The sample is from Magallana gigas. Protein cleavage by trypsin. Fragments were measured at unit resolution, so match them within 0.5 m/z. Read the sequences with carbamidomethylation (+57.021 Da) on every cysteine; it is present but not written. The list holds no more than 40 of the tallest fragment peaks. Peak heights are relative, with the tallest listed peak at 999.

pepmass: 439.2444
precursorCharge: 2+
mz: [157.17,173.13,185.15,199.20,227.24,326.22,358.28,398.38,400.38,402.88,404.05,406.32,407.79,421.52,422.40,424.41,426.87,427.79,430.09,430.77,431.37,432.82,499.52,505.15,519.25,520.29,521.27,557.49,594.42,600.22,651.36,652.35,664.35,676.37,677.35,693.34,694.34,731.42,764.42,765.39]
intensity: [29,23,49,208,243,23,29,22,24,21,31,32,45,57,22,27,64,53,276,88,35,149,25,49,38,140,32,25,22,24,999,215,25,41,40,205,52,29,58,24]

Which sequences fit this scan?
ILMSQSAK (confidence 98%)

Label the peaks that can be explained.
651.36 is y6, 430.09 is precursor-H2O^2, 227.24 is b2, 652.35 is y6 iso1, 199.20 is a2, 520.29 is y5, 764.42 is y7, 521.27 is y5 iso1, 358.28 is b3, 731.42 is b7, 765.39 is y7 iso1, 326.22 is y6^2

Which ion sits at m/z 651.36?
The ion at m/z 651.36 is y6, corresponding to the last 6 residues (MSQSAK), charge 1+.

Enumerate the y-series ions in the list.
y5, y6 and y7.

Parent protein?
inositol-polyphosphate 5-phosphatase (CGI_10028824, K1RGE0), residues 324 to 331; the same sequence is also encoded elsewhere (other genes: 1).